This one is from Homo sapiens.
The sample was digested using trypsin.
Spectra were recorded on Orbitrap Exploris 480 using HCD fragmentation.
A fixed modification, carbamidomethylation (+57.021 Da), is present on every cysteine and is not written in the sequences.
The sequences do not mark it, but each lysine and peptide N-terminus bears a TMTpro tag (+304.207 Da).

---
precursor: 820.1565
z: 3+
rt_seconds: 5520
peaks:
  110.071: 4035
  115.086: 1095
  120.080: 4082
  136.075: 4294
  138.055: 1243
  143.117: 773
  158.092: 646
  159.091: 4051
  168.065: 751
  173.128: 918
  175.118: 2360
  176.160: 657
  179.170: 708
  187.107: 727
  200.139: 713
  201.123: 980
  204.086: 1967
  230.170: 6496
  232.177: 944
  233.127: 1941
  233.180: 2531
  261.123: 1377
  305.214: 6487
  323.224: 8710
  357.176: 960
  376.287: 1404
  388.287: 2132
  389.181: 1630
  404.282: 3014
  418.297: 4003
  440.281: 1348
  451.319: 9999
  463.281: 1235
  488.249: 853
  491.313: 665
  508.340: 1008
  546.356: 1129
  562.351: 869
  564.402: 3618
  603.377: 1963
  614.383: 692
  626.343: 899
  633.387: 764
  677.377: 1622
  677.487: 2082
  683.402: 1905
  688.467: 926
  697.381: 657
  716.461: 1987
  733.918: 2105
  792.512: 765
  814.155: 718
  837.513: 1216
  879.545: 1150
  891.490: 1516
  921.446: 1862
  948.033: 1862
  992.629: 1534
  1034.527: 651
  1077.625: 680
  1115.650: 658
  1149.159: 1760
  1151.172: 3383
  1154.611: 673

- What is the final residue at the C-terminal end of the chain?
  Lysine (K)

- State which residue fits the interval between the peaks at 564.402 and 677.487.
  A gap of 113.085 fits leucine or isoleucine (L/I), residue mass 113.084.

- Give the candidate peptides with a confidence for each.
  {"VSADEDLKLSDLLK": "very high, 99%"}

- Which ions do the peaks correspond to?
  451.319 y1 | 305.214 cleaved tag | 564.402 y2 | 404.282 b1 | 733.918 b8++ | 677.487 y3 | 921.446 b6 | 948.033 b12++ | 677.377 b4 | 992.629 y6 | 891.490 b11++ | 376.287 a1 | 879.545 y5 | 562.351 b3 | 792.512 y4 | 814.155 prec-H2O+++ | 491.313 b2 | 1034.527 b7

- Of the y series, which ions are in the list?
  y1, y2, y3, y4, y5 and y6.

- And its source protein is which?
  Sorting nexin-6 (SNX6, Q9UNH7), residues 284 to 297.

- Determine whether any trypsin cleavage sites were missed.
  1 missed: after K8.